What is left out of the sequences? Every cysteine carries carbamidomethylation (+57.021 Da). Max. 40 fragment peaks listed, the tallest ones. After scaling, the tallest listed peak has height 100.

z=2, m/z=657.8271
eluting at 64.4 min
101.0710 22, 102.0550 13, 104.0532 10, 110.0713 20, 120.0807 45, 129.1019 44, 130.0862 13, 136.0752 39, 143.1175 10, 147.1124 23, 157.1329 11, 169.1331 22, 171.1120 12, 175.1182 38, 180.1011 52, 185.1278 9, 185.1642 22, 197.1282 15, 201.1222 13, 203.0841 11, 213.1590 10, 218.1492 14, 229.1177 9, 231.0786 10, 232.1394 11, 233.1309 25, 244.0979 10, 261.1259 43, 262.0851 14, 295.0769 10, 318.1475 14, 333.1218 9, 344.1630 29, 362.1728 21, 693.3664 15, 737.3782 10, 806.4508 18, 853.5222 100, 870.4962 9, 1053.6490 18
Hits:
* M(+15.99)M(+15.99)TILGVGTFGR | highly likely
Mods: oxidation on M1 and oxidation on M2; Molecular formula: C56H95N15O17S2; Explained intensity: 19%; Bonds covered: 5 of 11; Source protein: cGMP-dependent protein kinase (PANT1444_LOCUS9775, A0A7S0EK06); Measured neutral mass: 1313.640 Da; Residues the ladder does not order: T3-I4, G6-F10
Fragment annotation: 104.0532 M immonium; 120.0807 F immonium; 175.1182 y1; 231.0786 b2-64; 232.1394 y2; 295.0769 b2; 693.3664 y7; 806.4508 y8

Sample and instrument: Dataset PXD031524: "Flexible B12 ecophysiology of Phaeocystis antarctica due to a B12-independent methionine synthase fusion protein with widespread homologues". Origin (species): Phaeocystis antarctica. enzyme=trypsin. Spectrometer: Q Exactive.